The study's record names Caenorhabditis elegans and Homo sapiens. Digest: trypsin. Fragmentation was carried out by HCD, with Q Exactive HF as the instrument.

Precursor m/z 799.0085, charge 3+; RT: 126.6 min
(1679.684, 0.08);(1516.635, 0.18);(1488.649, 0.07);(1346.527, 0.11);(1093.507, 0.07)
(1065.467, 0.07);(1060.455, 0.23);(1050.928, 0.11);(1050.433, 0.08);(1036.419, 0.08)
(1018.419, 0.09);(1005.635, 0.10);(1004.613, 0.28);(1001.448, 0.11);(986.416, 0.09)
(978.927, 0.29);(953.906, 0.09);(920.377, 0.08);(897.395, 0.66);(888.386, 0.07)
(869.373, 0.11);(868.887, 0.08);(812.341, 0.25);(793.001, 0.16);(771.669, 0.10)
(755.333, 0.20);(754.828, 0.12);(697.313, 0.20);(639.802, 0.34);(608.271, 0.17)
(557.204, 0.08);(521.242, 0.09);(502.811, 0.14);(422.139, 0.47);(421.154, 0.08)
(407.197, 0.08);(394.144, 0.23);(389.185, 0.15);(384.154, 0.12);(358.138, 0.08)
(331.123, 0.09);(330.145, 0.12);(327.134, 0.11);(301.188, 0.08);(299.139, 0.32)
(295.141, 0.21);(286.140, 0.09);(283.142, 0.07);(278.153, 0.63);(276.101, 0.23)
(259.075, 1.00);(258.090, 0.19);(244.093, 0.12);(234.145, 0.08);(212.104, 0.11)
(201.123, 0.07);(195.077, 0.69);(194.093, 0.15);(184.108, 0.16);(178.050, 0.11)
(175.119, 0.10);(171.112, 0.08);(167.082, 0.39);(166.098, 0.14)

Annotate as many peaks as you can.
  278.153 y2
  407.197 y3
  521.242 y4
  608.271 y5
  755.333 y6
  1065.467 y8
  639.802 y10^2
  697.313 y11^2
  754.828 y12^2
  812.341 y13^2
  868.887 y14^2
  897.395 y15^2
  978.927 y16^2
  1060.455 y17^2
  276.101 b2
  389.185 y3-H2O
  888.386 y15-H2O^2
  212.104 b2-CH4SO
  258.090 b2-H2O
  259.075 b2-NH3
  421.154 b3-H2O
  422.139 b3-NH3
  1050.433 b17-H2O^2
  1050.928 b17-NH3^2
  793.001 p-H2O^3
  171.112 internal-GI
  244.093 internal-NE
  286.140 internal-GID
  299.139 internal-YY-CO
  327.134 internal-YY
  331.123 internal-SNE
  384.154 internal-YYG

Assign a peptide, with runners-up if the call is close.
QM(ox)YYGIDDDGRYFFSNEMK (99%)

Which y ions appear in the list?
y2, y3, y4, y5, y6, y8, y10, y11, y12, y13, y14, y15, y16 and y17.

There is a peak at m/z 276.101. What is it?
Ion: b2. m/z: 276.101. Corresponds to the first 2 residues (QM), charge 1+.

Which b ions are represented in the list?
b2.